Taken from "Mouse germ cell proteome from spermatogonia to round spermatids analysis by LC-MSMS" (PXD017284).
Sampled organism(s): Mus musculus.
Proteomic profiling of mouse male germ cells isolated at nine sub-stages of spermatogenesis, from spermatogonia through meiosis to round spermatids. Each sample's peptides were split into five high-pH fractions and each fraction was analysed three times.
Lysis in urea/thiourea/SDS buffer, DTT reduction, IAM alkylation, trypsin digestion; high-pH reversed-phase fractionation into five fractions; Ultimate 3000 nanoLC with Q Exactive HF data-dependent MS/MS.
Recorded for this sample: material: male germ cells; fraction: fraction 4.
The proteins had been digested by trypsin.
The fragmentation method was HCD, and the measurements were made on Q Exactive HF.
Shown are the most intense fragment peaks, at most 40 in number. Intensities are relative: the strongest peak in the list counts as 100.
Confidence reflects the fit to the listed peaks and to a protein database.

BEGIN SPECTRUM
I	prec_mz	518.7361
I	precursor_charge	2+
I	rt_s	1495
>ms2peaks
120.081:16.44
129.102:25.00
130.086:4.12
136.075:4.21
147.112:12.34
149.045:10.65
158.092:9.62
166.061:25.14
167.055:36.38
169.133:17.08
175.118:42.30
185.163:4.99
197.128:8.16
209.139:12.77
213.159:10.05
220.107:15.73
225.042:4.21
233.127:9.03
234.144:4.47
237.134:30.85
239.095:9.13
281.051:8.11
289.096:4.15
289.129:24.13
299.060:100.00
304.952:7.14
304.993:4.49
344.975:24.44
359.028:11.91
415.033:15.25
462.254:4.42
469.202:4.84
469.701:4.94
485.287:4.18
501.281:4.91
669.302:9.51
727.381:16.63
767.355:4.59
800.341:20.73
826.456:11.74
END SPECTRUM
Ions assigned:
147.112 → y1 +K
234.144 → y2 +S
669.302 → y6
800.341 → y7 +M
469.202 → y8++ +H
237.134 → b2 +VH
129.102 → y1-H2O
130.086 → y1-NH3
209.139 → a2
120.081 → imm(F)
469.701 → y8++ iso1
Putative peptide: VHMGAC(+57.02)FSK
Confidence: 99%
Mods: carbamidomethylation on C6; Molecular formula: C44H69N13O12S2; Monoisotopic mass: 1035.4630 Da; Mass error: -5.2 ppm; Explained intensity: 24%; Cleavages seen: 5 of 8; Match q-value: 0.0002